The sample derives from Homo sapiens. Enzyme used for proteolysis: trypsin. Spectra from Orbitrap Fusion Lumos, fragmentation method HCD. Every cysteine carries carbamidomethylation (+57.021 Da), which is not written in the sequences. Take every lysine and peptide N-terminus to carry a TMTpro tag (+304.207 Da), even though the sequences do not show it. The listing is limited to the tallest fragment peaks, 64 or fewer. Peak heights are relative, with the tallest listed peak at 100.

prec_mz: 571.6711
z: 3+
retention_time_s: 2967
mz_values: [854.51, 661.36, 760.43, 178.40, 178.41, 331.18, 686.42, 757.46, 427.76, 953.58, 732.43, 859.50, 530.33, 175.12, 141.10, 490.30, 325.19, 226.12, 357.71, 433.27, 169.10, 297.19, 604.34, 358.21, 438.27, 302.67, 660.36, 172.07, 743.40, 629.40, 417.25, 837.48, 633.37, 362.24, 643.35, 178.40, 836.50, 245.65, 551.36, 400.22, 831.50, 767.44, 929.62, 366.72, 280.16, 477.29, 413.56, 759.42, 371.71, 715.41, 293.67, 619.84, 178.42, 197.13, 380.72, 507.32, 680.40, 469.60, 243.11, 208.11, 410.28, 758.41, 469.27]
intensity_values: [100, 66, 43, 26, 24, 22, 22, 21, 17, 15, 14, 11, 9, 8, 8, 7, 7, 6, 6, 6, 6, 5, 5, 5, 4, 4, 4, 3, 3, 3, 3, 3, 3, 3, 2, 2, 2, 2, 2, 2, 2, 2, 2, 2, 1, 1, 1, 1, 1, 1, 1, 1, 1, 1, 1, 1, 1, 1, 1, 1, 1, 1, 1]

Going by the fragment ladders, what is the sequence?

The precursor sits at m/z 571.6711 with charge 3+, so the neutral mass is 1711.991 Da.

Beginning at water plus a proton (19.018), read the y ions from the C-terminus:
y1 175.12: +156.10 = R
y3 417.25: +242.13 = a gap that could be E + L/I
y4 530.33: +113.08 = L/I
y5 629.40: +99.07 = V
y6 686.42: +57.02 = G
y7 757.46: +71.04 = A
y8 854.51: +97.05 = P
y9 953.58: +99.07 = V
From the last y ion up to MH+: 759.42 = an unassigned stretch

b ladder from the N-terminus, baseline proton = 1.007:
b1 362.24: +361.23 = G with the terminal +304.21
b2 433.27: +71.03 = A
b3 490.30: +57.03 = G
b4 604.34: +114.04 = N
b5 661.36: +57.02 = G
b6 760.43: +99.07 = V
b7 859.50: +99.07 = V

Combined: GAGNGVVPAGVL[242.13 Da]R. These steps give only the mass of each gap. L is written for L/I.

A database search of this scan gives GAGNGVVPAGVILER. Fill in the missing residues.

242.13 Da is LE, whose residues add up to 242.127.
Whole peptide: calculated 1711.991 Da, measured 1711.991.

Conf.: 0.99
Ion assignments: int(PA-CO) 141.10 | int(PA) 169.10 | int(GN) 172.07 | y1 175.12 | int(VP) 197.13 | int(PAG) 226.12 | int(AGN) 243.11 | int(VPAG) 325.19 | b1 362.24 | y3-NH3 400.22 | y3 417.25 | y8++ 427.76 | b2 433.27 | int(PAGVI) 438.27 | y9++ 477.29 | b3 490.30 | y4 530.33 | int(PAGVIL) 551.36 | b4 604.34 | y5 629.40 | a5 633.37 | b5-H2O 643.35 | b5 661.36 | y6 686.42 | a6 732.43 | b6-NH3 743.40 | y7 757.46 | b6 760.43 | a7 831.50 | y8-H2O 836.50 | y8-NH3 837.48 | y8 854.51 | b7 859.50 | y9 953.58